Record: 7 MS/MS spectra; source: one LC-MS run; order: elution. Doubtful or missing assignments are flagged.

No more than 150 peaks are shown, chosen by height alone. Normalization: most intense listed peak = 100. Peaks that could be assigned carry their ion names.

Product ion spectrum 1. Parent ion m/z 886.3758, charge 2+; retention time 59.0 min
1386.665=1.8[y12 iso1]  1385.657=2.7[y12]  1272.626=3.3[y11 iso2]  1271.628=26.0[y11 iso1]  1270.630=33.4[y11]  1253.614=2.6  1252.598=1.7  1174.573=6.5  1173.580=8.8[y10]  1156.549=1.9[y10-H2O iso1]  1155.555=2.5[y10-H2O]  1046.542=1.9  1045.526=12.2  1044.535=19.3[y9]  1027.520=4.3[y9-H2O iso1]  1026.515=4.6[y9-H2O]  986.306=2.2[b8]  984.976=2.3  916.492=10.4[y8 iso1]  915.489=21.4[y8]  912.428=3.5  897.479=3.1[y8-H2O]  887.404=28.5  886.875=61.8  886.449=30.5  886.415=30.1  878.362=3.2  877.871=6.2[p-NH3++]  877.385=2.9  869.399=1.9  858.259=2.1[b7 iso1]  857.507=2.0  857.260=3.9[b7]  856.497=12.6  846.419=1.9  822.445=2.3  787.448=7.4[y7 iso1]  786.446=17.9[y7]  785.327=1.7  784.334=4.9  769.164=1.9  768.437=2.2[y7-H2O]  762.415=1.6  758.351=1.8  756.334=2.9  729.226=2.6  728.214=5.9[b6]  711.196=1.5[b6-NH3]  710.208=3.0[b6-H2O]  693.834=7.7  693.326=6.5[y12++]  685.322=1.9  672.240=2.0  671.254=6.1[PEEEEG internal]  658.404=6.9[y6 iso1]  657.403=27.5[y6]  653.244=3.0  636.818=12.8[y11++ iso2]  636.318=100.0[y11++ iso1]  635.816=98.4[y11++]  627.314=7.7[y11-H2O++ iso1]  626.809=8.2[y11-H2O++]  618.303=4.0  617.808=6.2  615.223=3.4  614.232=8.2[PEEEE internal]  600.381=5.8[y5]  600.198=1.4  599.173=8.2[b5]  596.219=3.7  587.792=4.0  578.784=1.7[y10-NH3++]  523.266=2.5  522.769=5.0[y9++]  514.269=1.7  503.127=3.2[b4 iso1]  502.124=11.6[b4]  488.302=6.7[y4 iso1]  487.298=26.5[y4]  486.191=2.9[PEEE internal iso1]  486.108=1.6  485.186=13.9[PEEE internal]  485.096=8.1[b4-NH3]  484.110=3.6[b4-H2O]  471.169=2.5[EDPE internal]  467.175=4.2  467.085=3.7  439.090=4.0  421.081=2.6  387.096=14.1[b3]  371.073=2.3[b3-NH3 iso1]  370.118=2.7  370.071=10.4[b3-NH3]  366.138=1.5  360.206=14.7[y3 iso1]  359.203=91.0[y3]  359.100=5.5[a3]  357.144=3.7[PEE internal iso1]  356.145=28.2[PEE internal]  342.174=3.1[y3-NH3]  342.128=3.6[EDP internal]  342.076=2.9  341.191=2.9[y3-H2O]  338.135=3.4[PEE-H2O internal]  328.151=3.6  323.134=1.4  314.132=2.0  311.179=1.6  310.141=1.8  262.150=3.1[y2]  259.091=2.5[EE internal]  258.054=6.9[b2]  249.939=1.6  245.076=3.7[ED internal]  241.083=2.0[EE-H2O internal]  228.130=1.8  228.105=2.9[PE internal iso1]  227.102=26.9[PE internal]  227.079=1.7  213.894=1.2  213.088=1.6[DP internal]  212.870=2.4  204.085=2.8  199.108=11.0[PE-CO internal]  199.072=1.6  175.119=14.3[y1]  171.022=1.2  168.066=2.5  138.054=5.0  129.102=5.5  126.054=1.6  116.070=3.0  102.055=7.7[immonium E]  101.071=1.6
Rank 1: C(cam)N(-nh3)EDPEEEEGLKPSR (0.75)

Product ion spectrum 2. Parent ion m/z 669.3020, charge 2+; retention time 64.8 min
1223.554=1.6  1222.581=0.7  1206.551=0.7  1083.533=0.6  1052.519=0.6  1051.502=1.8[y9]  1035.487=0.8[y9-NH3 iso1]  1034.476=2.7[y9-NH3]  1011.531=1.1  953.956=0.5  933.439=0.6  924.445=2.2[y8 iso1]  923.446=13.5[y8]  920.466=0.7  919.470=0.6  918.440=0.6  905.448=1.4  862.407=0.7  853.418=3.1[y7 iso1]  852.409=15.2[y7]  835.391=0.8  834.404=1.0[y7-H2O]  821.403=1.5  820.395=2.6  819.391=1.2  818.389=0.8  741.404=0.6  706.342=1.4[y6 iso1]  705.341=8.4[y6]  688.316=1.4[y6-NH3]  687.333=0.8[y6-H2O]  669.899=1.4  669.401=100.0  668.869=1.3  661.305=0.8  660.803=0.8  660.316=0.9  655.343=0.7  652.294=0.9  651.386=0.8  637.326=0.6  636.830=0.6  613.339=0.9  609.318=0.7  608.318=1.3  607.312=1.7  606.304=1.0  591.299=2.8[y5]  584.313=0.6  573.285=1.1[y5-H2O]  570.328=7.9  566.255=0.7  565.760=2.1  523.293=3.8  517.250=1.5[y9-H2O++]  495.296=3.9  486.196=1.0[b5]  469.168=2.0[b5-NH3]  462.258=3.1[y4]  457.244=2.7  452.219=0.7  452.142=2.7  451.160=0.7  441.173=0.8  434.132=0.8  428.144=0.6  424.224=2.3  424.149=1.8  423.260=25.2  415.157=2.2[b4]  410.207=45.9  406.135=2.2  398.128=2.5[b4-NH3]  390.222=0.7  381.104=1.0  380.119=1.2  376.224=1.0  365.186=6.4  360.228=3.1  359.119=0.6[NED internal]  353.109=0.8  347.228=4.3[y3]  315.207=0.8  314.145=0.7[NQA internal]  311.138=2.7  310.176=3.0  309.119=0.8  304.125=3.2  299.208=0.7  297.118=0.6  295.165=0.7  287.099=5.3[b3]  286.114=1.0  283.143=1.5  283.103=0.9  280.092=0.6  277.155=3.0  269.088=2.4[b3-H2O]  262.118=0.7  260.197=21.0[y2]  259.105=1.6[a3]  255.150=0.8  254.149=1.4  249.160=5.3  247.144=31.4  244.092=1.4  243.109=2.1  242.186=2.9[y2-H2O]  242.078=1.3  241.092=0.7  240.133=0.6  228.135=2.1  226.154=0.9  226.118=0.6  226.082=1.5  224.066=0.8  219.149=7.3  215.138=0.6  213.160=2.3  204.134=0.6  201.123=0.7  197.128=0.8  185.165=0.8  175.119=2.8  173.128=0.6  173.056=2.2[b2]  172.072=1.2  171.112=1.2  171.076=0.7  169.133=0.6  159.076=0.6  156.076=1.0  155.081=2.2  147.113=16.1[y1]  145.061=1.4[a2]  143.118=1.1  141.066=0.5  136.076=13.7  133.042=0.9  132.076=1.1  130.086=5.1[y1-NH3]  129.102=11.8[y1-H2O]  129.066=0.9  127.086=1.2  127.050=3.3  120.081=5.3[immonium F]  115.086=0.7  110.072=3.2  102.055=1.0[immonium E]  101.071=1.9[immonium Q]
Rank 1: N(deam)GNQAFNEDSLK (0.80); NGN(deam)QAFNEDSLK (0.20)

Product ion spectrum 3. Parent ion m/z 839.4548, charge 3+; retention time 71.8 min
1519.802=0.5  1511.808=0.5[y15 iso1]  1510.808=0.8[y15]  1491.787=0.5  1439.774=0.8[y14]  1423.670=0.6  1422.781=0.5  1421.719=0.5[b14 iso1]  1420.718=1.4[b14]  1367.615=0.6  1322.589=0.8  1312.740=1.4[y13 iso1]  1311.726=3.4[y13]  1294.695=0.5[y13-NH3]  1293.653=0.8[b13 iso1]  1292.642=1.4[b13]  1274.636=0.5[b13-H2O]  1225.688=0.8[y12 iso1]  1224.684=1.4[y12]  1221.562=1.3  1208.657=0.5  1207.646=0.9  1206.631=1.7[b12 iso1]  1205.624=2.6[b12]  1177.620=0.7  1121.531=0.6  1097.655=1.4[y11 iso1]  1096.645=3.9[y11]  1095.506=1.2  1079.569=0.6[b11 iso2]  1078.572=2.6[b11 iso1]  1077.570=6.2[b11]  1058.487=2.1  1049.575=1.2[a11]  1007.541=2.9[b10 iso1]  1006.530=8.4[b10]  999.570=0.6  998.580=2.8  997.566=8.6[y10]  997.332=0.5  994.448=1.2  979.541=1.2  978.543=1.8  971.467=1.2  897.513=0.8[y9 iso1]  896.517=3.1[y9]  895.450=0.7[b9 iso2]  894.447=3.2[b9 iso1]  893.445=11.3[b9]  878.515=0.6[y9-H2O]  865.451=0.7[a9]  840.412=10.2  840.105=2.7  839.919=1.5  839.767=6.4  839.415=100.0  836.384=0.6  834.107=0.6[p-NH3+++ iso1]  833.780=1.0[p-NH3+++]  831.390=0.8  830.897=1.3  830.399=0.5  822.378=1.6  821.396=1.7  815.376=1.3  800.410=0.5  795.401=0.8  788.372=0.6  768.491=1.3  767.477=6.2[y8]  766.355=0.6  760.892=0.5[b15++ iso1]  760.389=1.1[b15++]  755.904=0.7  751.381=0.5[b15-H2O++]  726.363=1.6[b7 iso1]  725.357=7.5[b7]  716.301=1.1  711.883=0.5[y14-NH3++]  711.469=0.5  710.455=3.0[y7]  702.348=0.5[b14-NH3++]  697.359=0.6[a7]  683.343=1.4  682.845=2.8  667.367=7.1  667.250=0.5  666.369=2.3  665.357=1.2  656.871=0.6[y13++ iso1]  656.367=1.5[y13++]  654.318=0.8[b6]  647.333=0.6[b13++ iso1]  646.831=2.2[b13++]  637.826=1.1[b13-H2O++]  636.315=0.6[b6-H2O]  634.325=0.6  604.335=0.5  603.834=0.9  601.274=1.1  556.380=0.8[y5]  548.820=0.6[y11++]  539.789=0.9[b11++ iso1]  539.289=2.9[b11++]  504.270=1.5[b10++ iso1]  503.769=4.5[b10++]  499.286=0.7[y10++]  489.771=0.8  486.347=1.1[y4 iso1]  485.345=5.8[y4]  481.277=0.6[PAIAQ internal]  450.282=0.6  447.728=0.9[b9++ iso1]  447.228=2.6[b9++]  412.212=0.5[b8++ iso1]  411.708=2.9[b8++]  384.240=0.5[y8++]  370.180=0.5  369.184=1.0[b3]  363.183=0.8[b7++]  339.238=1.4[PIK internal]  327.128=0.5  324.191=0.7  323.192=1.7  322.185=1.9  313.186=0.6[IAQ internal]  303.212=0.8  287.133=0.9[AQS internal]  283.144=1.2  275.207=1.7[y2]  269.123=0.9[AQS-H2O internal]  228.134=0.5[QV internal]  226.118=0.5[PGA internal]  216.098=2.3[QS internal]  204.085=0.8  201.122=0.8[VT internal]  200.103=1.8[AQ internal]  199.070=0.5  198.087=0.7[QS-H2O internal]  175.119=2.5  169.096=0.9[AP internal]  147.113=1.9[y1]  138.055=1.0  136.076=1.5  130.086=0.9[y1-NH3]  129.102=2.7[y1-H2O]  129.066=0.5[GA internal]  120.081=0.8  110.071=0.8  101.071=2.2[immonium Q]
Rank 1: (fo)-SPRPTSAPAIAQSQVTEGPGAPIKK (0.80); S(fo)PRPTSAPAIAQSQVTEGPGAPIKK (0.05)

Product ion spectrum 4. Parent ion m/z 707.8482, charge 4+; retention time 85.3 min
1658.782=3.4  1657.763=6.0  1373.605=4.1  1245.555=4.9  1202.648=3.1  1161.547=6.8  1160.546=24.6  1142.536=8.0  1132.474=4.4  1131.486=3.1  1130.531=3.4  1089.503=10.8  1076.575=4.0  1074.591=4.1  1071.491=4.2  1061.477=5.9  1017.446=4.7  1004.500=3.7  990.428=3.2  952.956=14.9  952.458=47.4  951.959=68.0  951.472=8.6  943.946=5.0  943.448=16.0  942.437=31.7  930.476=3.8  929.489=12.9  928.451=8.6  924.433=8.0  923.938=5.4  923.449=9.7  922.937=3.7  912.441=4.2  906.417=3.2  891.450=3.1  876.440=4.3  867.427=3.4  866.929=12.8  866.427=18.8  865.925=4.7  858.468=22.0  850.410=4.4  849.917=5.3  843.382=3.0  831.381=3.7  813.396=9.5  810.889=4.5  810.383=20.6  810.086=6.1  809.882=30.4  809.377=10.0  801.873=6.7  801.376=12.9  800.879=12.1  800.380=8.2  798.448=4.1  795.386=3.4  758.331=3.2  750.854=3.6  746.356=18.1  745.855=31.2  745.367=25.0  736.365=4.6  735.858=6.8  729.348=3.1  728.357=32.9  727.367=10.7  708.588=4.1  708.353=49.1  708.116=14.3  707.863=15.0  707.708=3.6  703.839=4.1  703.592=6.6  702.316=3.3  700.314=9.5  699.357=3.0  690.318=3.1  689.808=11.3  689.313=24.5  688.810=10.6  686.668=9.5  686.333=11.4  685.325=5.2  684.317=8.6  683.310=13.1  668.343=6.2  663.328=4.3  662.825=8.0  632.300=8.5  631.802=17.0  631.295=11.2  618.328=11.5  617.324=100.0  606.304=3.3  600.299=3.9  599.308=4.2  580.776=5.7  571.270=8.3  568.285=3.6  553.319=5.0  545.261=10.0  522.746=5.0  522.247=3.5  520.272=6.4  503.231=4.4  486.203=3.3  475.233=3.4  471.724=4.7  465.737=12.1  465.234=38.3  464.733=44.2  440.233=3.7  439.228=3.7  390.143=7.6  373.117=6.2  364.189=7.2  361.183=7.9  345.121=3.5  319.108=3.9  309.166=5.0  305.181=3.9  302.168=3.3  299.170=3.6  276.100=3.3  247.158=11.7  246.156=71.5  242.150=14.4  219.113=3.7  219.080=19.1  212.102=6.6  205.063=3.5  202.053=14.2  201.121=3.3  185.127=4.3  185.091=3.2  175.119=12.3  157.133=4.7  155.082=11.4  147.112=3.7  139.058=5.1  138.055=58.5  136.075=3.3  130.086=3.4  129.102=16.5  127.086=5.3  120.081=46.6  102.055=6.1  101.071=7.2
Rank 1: no confident match

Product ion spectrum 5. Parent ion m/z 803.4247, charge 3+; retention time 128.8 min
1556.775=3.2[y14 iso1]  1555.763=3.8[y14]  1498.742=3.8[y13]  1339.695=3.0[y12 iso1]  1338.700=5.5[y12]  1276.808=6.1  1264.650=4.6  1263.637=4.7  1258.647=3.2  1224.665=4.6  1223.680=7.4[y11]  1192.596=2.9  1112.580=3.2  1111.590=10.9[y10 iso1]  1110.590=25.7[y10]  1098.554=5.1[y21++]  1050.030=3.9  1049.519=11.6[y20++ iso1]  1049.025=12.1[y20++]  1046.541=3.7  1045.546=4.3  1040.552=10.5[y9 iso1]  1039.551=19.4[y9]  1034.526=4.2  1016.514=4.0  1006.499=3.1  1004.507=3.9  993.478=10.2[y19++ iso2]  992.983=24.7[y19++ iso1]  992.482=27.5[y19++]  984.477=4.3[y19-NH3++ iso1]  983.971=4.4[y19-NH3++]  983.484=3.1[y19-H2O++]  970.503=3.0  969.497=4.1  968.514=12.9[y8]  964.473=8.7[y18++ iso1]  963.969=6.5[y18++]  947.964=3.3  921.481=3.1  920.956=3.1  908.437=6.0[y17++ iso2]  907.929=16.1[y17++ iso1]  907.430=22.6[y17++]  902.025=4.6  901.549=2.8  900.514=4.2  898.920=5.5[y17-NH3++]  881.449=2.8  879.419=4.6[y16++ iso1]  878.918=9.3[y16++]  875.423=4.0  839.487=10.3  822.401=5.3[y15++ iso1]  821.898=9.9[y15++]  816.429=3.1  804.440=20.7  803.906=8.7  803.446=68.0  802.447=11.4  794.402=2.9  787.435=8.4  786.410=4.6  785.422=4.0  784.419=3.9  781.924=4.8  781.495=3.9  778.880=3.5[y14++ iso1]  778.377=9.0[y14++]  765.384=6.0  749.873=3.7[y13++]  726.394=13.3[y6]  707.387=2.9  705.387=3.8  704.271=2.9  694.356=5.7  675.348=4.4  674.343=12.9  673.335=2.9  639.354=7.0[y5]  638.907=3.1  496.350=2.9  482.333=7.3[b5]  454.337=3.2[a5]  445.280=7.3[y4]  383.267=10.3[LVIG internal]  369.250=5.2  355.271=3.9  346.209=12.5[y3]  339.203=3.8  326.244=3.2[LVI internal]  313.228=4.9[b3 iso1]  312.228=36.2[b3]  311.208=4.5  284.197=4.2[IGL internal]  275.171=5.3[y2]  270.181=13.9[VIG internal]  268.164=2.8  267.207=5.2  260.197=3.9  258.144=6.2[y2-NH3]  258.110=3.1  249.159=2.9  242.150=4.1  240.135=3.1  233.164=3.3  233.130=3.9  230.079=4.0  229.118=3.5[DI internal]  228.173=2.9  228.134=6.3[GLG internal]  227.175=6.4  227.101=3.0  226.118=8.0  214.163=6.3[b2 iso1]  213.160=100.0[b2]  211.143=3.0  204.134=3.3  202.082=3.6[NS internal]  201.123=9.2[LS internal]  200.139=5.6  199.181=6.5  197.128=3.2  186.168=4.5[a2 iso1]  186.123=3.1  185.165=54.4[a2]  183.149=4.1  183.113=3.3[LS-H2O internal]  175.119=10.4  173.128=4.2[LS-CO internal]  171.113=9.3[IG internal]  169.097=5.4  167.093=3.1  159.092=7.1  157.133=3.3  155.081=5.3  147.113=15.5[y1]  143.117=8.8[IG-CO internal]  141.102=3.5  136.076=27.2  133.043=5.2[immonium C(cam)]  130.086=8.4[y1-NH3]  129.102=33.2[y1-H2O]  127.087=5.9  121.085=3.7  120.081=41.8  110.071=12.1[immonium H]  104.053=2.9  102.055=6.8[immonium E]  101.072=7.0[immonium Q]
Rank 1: VLVIGLGNSGC(cam)DIAAELSH(cam)VAQK (0.90)
Mods: carbamidomethylation on C11 and carbamidomethylation on H19
Calculated mass: 2407.2529 Da

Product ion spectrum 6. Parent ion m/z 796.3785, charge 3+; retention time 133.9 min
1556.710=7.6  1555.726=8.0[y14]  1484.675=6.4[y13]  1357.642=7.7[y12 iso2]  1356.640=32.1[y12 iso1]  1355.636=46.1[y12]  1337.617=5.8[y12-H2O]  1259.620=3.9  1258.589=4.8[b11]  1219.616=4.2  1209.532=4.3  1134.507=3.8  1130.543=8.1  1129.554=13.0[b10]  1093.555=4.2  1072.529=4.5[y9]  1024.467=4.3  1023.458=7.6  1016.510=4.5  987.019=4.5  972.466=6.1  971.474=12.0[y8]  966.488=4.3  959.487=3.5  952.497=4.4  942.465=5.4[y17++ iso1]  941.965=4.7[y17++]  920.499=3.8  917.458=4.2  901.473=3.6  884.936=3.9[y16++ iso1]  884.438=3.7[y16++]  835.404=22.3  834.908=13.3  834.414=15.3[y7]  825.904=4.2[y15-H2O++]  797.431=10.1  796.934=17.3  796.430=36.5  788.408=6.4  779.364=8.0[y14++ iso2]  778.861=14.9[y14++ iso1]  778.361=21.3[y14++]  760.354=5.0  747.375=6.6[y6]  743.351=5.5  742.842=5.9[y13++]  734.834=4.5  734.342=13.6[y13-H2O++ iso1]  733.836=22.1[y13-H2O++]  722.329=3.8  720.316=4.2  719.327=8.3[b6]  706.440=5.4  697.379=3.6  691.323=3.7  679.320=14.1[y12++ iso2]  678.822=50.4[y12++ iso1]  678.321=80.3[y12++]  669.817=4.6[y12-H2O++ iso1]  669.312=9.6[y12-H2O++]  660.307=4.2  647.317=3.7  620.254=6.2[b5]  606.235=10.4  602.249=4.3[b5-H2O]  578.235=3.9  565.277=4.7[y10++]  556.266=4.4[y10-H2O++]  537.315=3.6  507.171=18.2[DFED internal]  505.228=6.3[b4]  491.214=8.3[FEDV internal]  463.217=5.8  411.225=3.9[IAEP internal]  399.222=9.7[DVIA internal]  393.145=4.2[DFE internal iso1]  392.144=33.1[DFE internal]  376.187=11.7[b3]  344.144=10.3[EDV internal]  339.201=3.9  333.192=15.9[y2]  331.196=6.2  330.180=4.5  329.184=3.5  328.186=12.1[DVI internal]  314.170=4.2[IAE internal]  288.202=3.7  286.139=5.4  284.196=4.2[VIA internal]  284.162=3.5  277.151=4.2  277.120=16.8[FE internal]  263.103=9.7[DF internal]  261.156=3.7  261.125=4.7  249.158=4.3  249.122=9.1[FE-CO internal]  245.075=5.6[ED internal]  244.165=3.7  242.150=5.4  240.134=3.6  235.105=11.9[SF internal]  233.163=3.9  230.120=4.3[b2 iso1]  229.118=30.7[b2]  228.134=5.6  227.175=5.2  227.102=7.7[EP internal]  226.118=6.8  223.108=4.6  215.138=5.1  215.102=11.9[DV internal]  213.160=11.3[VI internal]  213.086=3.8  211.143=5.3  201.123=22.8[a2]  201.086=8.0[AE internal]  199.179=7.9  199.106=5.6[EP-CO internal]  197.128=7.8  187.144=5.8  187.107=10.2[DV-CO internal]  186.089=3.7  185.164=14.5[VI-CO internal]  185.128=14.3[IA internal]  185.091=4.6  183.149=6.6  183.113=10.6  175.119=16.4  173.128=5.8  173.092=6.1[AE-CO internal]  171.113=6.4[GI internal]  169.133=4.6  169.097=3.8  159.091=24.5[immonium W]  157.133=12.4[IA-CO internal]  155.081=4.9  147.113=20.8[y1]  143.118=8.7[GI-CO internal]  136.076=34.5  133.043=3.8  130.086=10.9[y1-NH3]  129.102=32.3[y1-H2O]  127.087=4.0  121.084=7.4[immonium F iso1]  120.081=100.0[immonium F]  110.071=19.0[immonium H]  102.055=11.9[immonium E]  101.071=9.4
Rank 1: IDFEDVIAEPEGTHSFD(-h2o)GIWK (0.80); IDFEDVIAEPEGTHS(-h2o)FDGIWK (0.05)

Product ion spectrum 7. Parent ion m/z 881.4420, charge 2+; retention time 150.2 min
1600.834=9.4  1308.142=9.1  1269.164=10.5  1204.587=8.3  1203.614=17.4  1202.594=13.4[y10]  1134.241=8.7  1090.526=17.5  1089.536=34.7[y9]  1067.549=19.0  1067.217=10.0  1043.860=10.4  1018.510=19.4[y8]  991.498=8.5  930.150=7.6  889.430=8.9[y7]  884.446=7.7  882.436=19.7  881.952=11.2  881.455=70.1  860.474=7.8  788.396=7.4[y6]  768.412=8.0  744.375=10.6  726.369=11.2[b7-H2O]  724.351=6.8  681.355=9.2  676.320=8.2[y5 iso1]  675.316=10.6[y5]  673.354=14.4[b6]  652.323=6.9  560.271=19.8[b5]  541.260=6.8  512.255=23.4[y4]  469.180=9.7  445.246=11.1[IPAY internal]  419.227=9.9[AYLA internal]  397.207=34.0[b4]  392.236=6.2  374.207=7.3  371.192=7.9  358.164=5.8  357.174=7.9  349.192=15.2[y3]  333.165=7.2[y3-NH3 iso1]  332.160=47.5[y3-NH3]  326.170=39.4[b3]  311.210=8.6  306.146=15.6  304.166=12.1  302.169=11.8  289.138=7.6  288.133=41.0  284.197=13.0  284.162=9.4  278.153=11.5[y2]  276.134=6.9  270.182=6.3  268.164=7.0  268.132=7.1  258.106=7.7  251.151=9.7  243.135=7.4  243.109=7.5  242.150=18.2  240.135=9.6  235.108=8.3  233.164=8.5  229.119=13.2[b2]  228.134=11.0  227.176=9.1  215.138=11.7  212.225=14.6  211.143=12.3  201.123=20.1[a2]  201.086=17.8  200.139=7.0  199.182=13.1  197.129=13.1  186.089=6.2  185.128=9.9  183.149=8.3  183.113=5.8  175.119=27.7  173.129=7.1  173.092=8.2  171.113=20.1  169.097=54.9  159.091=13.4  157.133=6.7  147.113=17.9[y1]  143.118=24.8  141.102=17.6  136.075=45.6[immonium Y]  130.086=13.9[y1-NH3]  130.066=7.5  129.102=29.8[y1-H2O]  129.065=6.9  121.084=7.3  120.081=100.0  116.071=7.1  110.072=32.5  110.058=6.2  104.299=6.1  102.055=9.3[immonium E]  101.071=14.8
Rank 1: (fo)-SIPAYLAETLYYAMK (0.90)
Mods: formylation on the N-terminus
Calculated mass: 1760.8695 Da

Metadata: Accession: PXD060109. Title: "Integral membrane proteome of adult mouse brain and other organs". Derived from Mus musculus. Proteins were subjected to digestion with trypsin.